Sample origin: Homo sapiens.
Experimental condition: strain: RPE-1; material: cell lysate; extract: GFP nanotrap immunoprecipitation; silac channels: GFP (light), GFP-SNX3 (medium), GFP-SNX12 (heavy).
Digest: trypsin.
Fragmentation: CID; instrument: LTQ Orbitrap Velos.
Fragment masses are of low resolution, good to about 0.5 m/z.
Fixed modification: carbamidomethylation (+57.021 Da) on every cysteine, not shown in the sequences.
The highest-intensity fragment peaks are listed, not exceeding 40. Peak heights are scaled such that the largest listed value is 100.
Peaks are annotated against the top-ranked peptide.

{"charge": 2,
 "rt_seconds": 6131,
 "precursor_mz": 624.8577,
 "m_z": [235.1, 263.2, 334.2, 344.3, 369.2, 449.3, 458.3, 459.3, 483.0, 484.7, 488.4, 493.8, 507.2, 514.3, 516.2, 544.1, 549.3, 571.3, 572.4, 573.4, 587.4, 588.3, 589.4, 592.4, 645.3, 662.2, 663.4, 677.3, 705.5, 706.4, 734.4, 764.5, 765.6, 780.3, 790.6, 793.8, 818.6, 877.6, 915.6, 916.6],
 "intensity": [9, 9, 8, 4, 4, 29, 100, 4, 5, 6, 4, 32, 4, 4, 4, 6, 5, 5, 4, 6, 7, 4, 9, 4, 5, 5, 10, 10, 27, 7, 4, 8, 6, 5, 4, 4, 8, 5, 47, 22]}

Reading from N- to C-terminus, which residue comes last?
Arginine, i.e. R.

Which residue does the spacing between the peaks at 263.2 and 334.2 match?
The gap amounts to 71.0; the matching residue is alanine (A) at residue mass 71.0.

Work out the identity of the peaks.
  705.5 y6
  818.6 y7 +L
  915.6 y8 +P
  458.3 y8++
  493.8 y9++ +A
  263.2 b2 +DF
  334.2 b3 +A
  645.3 b6 +PLT
  587.4 y5-NH3
  449.3 y8-H2O++
  235.1 a2
  706.4 y6 isotope
  916.6 y8 isotope

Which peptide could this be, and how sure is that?
DFAPLTPNIVR(+6)
Assignment confidence: 99%

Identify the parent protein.
Protein VAC14 homolog (VAC14, Q08AM6), residues 6 to 16.

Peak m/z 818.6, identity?
Peak at m/z 818.6, assigned y7: the last 7 residues (LTPNIVR), charge 1+.